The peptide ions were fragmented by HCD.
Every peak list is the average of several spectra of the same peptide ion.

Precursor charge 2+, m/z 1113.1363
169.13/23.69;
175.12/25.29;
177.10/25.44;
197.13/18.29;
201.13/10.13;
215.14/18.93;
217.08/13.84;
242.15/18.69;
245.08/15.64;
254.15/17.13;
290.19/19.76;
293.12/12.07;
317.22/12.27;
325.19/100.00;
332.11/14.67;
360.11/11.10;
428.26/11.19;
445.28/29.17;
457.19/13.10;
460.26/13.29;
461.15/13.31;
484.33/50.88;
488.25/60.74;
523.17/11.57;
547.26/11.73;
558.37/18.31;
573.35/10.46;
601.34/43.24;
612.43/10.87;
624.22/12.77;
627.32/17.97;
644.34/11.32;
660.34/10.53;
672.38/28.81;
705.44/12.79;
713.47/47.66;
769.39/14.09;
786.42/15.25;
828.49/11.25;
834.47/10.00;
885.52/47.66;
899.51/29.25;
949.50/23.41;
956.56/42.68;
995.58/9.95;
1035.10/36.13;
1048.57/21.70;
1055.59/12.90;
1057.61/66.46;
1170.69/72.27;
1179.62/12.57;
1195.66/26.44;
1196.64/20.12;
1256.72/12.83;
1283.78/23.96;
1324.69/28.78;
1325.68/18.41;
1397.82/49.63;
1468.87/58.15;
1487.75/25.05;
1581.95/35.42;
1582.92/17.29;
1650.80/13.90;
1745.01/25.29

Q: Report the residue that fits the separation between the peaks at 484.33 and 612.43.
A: The gap amounts to 128.10; the matching residue is lysine (K) at residue mass 128.09.

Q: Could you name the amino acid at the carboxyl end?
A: R, arginine.

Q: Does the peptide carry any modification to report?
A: Yes. Reportable: carbamylation on the N-terminus.

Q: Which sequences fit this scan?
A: (+43.01)-IPVQYLANLLTAGDTKPVLR
Certainty: firm, 99%

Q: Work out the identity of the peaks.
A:
325.19  PVQ internal
1170.69  y11
1057.61  y10
488.25  PVQY internal
1468.87  y14
484.33  y4
713.47  y6
885.52  y8
601.34  PVQYL internal
956.56  y9
1035.10  y19++
1581.95  y15
672.38  PVQYLA internal
175.12  y1
1745.01  y16
1283.78  y12
169.13  PV-CO internal
215.14  LT internal
197.13  PV internal
627.32  b5-NH3
254.15  b2
217.08  DT internal
1055.59  b9
644.34  b5
612.43  y5

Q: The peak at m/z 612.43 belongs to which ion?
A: m/z: 612.43 | Ion: y5 | Description: the last 5 residues (KPVLR), charge 1+

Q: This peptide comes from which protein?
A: Respiratory nitrate reductase 1 beta chain (narH, P11349), residues 385 to 404.

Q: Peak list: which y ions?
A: y1, y4, y5, y6, y8, y9, y10, y11, y12, y14, y15, y16 and y19.

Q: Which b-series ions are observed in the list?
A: b2, b5 and b9.